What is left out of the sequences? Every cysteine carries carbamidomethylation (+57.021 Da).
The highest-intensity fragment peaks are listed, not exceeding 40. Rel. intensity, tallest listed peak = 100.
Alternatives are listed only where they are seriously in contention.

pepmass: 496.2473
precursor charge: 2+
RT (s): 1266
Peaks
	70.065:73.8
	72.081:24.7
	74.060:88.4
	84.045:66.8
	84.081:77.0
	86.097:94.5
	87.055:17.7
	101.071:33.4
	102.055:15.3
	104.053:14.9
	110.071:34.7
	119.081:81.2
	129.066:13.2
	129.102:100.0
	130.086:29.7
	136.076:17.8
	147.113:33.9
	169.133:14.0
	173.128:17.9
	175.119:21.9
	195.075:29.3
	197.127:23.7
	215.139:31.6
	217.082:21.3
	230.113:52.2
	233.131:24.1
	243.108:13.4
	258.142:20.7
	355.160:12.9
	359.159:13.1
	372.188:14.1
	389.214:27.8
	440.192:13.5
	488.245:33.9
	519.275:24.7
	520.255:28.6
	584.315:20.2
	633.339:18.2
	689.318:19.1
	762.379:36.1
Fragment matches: 147.11 = y1, 389.21 = y3, 520.26 = y4, 633.34 = y5, 762.38 = y6, 230.11 = b2, 359.16 = b3, 129.10 = y1-H2O, 130.09 = y1-NH3, 258.14 = y2-NH3, 372.19 = y3-NH3, 74.06 = a1, 84.05 = immonium E-H2O, 84.08 = immonium K-NH3, 86.10 = immonium L/I, 87.06 = immonium N, 101.07 = immonium Q, 102.06 = immonium E, 104.05 = immonium M
Ranking:
* TQELMNQK | 99%
Elemental formula: C40H70N12O15S
Matched intensity: 58%
Bonds covered: 5 of 7
Measured neutral mass: 990.480 Da
Stretches of unproven order: T1-Q2, N6-Q7

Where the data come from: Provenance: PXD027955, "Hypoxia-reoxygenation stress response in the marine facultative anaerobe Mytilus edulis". The biological material was derived from Mytilus edulis. Experimental condition: material: digestive gland mitochondria; extract: phosphoprotein enrichment; treatment: hypoxia-reoxygenation (10 min anoxia, 15 min reoxygenation). Protease used: trypsin. MS instrument: Q Exactive.